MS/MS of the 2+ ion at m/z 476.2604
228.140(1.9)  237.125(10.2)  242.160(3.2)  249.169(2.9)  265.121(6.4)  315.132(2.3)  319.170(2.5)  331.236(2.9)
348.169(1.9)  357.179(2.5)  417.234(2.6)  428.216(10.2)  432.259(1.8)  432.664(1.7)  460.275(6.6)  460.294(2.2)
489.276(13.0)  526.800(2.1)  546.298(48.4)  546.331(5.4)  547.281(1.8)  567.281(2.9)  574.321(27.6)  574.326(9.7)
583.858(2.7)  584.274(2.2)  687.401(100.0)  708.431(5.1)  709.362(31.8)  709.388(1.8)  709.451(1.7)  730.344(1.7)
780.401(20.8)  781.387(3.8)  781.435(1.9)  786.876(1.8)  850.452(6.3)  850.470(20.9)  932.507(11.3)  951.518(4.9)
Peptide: TYINEALK
Probability: 99%
Close rivals: nothing close
Mods: none | Elemental formula: C43H70N10O14 | Precursor mass error: -1.1 ppm | Share of listed intensity explained: 50% | From protein: Lactase/phlorizin hydrolase (LCT, E1BK89) | Protein positions: 1295-1302 | Species: Bos taurus
Assignments: 237.13 -> a2, 265.12 -> b2, 315.13 -> int. NEA, 331.24 -> y3, 357.18 -> int. INE, 428.22 -> int. INEA, 460.28 -> y4, 574.32 -> y5, 687.40 -> y6, 850.47 -> y7, 951.52 -> precursor

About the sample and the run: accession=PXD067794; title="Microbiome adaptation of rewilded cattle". Sample organism: Bos taurus. Proteins were subjected to digestion with trypsin. The experiment used timsTOF Pro as its mass spectrometer.